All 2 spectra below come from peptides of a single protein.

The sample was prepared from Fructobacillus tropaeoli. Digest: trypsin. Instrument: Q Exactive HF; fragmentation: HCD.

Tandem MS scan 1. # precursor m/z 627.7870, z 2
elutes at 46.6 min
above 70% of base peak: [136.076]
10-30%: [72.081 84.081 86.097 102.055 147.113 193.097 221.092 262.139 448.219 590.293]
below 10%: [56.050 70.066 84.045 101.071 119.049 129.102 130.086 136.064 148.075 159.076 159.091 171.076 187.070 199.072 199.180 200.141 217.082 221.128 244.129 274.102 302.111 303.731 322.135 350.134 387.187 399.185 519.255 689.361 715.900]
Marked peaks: 147.113 y1, 262.139 y2, 448.219 y3, 519.255 y4, 590.293 y5, 689.361 y6, 221.092 b2, 350.134 b3, 129.102 y1-H2O, 130.086 y1-NH3, 244.129 y2-H2O, 193.097 a2, 322.135 a3, 159.076 internal GE-CO, 187.070 internal GE, 199.072 internal ES-H2O, 217.082 internal ES, 274.102 internal GES, 302.111 internal WD, 387.187 internal SEVA, 72.081 imm V, 84.045 imm E-H2O, 84.081 imm K-NH3, 102.055 imm E, 136.076 imm Y, 159.091 imm W
Leading candidate: YGESEVAAWDK
Match confidence: 0.99

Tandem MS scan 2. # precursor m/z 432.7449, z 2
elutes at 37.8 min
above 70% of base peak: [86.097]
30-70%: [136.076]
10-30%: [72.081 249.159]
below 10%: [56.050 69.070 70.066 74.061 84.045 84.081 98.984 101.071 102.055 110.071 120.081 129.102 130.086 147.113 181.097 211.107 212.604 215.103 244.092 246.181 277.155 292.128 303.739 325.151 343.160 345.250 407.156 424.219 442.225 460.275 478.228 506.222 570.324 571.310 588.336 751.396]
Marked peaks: 147.113 y1, 246.181 y2, 345.250 y3, 460.275 y4, 588.336 y5, 751.396 y6, 277.155 b2, 129.102 y1-H2O, 130.086 y1-NH3, 570.324 y5-H2O, 571.310 y5-NH3, 249.159 a2, 215.103 internal DV, 244.092 internal QD, 292.128 internal YQ, 343.160 internal QDV, 407.156 internal YQD, 506.222 internal YQDV, 72.081 imm V, 84.045 imm Q-NH3, 84.081 imm K-NH3, 86.097 imm L/I, 101.071 imm Q, 136.076 imm Y
Leading candidate: IYQDVVK
Match confidence: 0.99

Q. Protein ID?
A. Lipoprotein (FTRO_0060630, A0A3F3H418).

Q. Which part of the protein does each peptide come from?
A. IYQDVVK (245-251), YGESEVAAWDK (266-276).

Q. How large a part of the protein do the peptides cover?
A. 18/279 residues (6%).